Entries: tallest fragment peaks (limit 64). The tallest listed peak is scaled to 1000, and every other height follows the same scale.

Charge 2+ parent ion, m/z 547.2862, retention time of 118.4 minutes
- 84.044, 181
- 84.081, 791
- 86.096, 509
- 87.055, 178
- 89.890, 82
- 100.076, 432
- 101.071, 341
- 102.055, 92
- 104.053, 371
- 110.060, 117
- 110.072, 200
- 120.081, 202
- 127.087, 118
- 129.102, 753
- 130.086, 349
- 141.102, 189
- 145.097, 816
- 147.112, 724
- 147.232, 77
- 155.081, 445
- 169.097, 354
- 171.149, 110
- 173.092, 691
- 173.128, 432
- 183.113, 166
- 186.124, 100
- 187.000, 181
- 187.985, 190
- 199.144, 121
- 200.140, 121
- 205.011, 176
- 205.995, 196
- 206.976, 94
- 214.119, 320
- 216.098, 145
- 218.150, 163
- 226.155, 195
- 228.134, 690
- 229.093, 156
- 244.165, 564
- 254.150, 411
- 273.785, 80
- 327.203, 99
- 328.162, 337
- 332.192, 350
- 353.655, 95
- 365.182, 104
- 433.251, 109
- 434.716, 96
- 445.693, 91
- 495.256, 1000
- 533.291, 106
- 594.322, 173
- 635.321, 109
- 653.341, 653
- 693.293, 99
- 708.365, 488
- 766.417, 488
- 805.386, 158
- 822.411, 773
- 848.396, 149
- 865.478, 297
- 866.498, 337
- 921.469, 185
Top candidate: ATVNNVYNAK - secure
PTMs: none
Chemical formula: C47H76N14O16
Cleavage: one end was not made by the enzyme
Residues the ladder does not order: A1-T2
Fragment ions:
- 84.044, 181 n/a
- 84.081, 791 immonium K-NH3
- 86.096, 509 n/a
- 87.055, 178 immonium N
- 89.890, 82 n/a
- 100.076, 432 n/a
- 101.071, 341 n/a
- 102.055, 92 n/a
- 104.053, 371 n/a
- 110.060, 117 n/a
- 110.072, 200 n/a
- 120.081, 202 n/a
- 127.087, 118 n/a
- 129.102, 753 y1-H2O
- 130.086, 349 y1-NH3
- 141.102, 189 n/a
- 145.097, 816 a2
- 147.112, 724 y1
- 147.232, 77 n/a
- 155.081, 445 b2-H2O
- 169.097, 354 n/a
- 171.149, 110 n/a
- 173.092, 691 b2
- 173.128, 432 n/a
- 183.113, 166 n/a
- 186.124, 100 n/a
- 187.000, 181 n/a
- 187.985, 190 n/a
- 199.144, 121 n/a
- 200.140, 121 y2-H2O
- 205.011, 176 n/a
- 205.995, 196 n/a
- 206.976, 94 n/a
- 214.119, 320 n/a
- 216.098, 145 n/a
- 218.150, 163 y2
- 226.155, 195 n/a
- 228.134, 690 n/a
- 229.093, 156 n/a
- 244.165, 564 a3
- 254.150, 411 b3-H2O
- 273.785, 80 n/a
- 327.203, 99 n/a
- 328.162, 337 int(VNN)
- 332.192, 350 y3
- 353.655, 95 n/a
- 365.182, 104 n/a
- 433.251, 109 n/a
- 434.716, 96 n/a
- 445.693, 91 n/a
- 495.256, 1000 y4
- 533.291, 106 n/a
- 594.322, 173 y5
- 635.321, 109 n/a
- 653.341, 653 n/a
- 693.293, 99 n/a
- 708.365, 488 y6
- 766.417, 488 n/a
- 805.386, 158 y7-NH3
- 822.411, 773 y7
- 848.396, 149 n/a
- 865.478, 297 n/a
- 866.498, 337 n/a
- 921.469, 185 y8

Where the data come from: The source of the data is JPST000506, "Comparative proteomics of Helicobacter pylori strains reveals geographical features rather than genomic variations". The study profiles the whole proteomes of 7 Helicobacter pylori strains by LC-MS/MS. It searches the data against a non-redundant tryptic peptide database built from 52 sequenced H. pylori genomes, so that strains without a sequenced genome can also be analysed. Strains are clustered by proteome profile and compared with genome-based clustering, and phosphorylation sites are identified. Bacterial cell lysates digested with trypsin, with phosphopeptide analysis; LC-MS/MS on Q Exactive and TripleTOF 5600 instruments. Sample conditions: organism: Helicobacter pylori. Enzyme: trypsin.